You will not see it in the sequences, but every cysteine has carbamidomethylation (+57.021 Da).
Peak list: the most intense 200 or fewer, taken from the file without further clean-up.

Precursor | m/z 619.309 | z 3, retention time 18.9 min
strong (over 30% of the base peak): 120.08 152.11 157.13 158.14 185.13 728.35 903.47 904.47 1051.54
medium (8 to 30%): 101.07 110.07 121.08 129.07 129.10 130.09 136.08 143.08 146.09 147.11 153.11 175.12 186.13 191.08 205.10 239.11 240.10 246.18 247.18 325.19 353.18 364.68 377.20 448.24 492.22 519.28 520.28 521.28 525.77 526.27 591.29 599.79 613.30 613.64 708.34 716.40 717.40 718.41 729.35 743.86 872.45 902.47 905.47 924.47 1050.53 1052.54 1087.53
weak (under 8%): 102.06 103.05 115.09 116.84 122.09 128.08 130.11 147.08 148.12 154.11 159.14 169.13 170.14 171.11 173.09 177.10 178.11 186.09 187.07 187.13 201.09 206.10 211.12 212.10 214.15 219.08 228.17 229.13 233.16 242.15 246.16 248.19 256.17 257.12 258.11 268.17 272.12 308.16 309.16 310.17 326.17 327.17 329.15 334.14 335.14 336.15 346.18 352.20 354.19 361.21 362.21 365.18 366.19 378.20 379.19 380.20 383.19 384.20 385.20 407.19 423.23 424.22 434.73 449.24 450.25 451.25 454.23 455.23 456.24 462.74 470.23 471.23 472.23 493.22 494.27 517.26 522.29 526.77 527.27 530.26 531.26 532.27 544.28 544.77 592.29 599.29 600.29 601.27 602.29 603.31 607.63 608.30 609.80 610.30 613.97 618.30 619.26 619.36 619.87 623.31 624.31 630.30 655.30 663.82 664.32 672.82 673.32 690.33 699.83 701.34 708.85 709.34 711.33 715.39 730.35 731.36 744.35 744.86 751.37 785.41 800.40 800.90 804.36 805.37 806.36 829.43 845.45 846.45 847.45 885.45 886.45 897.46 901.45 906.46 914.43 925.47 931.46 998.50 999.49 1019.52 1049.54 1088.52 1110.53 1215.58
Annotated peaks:
ion	m/z
y1 +R	175.12
y2 +A	246.16
y3 +M	377.20
y4 +D	492.22
y5 +V	591.29
y6 +H	728.35
y6 2+	364.68
y7 +K(cr)	924.47
y7 2+	462.74
y8 +Y	1087.53
y8 2+	544.28
y9 +Q	1215.58
y9 2+	608.30
y10 2+ +E	672.82
y11 2+ +A	708.34
y12 2+ +A	743.86
y13 2+ +L	800.40
b2 +QQ	257.12
y6-NH3	711.33
y7-H2O	906.46
y7-NH3 2+	454.23
y9-H2O 2+	599.29
y9-NH3 2+	599.79
y10-H2O 2+	663.82
y11-NH3 2+	699.83
b2-H2O	239.11
b2-NH3	240.10
b3-H2O	352.20
b3-NH3	353.18
b4-H2O	423.23
b4-NH3	424.22
b5-H2O	494.27
b6-H2O	623.31
b7-H2O	751.37
b8-H2O	914.43
b12-H2O 2+	731.36
a1	101.07
a2	229.13
parent-H2O 3+	613.30
internal-LAA	256.17
internal-AAE	272.12
internal-AEQ	329.15
Imm-E	102.06
Imm-H	110.07
Imm-Y	136.08
b3-NH3 13C	354.19
y6 2+ 13C	365.18
y3 13C	378.20
y4 13C	493.22
y8 2+ 13C	544.77
y5 13C	592.29
y9-NH3 2+ 13C	600.29
parent-H2O 3+ 13C	613.64
parent-H2O 3+ 13C2	613.97
y10-H2O 2+ 13C	664.32
y10 2+ 13C	673.32
y11 2+ 13C	708.85
y6 13C	729.35
y6 13C2	730.35
y13 2+ 13C	800.90
y7 13C	925.47
y8 13C	1088.52
Peptide matches:
1. QQLAAEQYK(cr)HVDMAR (0.99)
Mods: crotonylation on K9; Monoisotopic mass: 1854.9047 Da; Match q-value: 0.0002; From protein: Chromosome partition protein MukB (mukB, Q8XDG0); Protein positions: 300-314; Neutral mass: 1854.905 Da; Residues the ladder does not order: none

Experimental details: Taxonomy: Escherichia coli. Recorded for this sample: material: whole-cell protein; genotype: wild type; extract: crotonyl-lysine peptide enrichment. Cleaved with trypsin. Precursors were fragmented using HCD; instrument: Q Exactive.